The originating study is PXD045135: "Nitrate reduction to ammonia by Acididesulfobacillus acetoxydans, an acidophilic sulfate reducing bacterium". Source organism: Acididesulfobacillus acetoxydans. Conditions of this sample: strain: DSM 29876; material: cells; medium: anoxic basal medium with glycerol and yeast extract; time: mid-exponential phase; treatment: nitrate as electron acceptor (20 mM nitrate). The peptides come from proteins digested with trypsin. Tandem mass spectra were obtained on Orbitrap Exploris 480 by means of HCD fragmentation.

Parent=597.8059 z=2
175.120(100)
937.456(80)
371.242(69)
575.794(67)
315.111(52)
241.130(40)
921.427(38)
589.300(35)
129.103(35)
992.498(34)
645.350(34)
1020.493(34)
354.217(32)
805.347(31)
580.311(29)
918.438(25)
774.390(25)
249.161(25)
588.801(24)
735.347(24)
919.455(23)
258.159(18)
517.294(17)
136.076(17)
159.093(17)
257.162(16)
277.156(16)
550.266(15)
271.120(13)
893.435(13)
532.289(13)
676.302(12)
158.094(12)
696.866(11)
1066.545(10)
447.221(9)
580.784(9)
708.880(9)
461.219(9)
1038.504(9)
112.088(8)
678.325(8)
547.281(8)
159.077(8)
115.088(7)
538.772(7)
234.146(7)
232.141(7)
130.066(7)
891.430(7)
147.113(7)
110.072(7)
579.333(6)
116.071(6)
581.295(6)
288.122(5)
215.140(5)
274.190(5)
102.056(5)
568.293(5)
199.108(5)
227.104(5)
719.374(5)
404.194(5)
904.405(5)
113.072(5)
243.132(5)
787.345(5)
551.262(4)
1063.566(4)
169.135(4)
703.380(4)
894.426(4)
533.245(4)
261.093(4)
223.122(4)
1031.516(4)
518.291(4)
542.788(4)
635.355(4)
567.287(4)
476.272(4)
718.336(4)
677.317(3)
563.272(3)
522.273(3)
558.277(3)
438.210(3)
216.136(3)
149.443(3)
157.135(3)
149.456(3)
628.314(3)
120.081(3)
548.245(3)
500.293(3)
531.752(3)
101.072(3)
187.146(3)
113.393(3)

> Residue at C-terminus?
R (arginine).

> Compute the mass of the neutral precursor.
1193.597 Da = 2 × (m/z − 1.00728).

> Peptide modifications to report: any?
No modification to report.

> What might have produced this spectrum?
TRYEQGWVR
Match probability: 0.99

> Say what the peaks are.
y1 175.120
y2 274.190
y4 517.294
y5 645.350
y6 774.390
y7 937.456
y8(2+) 547.281
b2 258.159
b4 550.266
b5 678.325
b6 735.347
b7 921.427
b7(2+) 461.219
b8 1020.493
y1-NH3 158.094
y2-NH3 257.162
y7-H2O 919.455
y8-NH3(2+) 538.772
b2-NH3 241.130
b3-NH3 404.194
b4-NH3 533.245
b7-NH3 904.405
a4 522.273
a7 893.435
a8 992.498
parent-H2O(2+) 588.801
parent-NH3(2+) 589.300
imm(Q) 101.072
imm(E) 102.056
imm(R-NH3) 112.088
imm(Y) 136.076
imm(W) 159.093

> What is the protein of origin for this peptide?
Urocanate hydratase (hutU, A0A8S0W209), residues 288 to 296.